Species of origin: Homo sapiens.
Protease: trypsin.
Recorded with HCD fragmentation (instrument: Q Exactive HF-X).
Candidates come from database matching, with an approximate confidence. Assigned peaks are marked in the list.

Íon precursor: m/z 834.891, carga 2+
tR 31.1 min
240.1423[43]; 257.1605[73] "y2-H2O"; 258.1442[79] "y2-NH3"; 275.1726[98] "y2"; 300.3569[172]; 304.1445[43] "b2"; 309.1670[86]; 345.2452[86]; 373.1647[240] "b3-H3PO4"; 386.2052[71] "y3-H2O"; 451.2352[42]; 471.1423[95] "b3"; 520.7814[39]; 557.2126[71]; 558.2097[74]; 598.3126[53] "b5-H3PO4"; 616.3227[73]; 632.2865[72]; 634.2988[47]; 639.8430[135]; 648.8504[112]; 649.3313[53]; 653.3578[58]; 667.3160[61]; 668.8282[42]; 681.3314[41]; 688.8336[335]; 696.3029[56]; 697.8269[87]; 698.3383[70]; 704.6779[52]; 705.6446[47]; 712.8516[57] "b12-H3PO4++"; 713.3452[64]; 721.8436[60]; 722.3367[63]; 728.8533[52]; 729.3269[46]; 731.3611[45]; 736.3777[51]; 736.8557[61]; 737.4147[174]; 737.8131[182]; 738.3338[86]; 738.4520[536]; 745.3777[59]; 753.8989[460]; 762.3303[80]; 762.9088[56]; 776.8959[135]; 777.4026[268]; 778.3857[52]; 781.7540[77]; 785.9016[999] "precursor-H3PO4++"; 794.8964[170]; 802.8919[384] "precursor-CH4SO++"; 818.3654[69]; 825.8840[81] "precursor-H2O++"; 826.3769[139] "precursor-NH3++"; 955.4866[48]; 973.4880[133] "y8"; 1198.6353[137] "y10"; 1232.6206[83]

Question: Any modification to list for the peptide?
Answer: Yes. What should be reported: oxidation on M2 and phosphorylation on S3.

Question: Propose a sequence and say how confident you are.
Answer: RM[+15.9949]S[+79.9663]PKPELTEEQK (99%)